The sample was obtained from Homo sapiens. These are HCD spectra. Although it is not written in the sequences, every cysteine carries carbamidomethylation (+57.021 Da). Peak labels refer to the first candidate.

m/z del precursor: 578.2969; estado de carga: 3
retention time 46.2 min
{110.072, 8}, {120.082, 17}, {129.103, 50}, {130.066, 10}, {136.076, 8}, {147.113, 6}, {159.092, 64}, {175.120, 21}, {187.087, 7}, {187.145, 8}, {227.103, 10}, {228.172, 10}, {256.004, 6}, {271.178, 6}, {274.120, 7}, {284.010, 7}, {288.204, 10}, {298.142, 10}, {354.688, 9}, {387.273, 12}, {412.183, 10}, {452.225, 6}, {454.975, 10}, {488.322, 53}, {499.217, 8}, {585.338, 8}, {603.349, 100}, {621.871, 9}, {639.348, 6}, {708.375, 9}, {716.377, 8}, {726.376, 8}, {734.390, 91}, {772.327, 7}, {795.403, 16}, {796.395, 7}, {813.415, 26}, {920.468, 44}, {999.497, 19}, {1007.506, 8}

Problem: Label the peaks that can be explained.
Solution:
- 175.12: y1+ +R
- 288.20: y2+ +I
- 387.27: y3+ +V
- 488.32: y4+ +T
- 603.35: y5+ +D
- 734.39: y6+ +M
- 920.47: y7+ +W
- 1007.51: y8+ +S
- 228.17: b2+ +KV
- 639.35: b6+
- 726.38: b7+ +S
- 813.42: b8+ +S
- 999.50: b9+ +W
- 271.18: y2-NH3+
- 585.34: y5-H2O+
- 716.38: y6-H2O+
- 452.23: y7-NH3++
- 708.38: b7-H2O+
- 354.69: b7-H2O++
- 795.40: b8-H2O+
- 227.10: internal PE
- 274.12: internal SW
- 298.14: internal PEA
- 412.18: internal PEAN
- 499.22: internal PEANS
- 159.09: immonium W

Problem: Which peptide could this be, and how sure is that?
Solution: KVPEANSSWMDTVIR
P(correct): 99%

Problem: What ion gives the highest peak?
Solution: The m/z 603.349 peak is y5+, meaning the last 5 residues (DTVIR), charge 1+.

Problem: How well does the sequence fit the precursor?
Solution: Theory gives m/z 578.2944; the error is then +4.3 ppm.

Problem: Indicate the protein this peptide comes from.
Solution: Dihydrolipoyllysine-residue acetyltransferase component of pyruvate dehydrogenase complex, mitochondrial (DLAT, P10515), residues 490 to 504.

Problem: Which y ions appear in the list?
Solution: y1, y2, y3, y4, y5, y6, y7 and y8.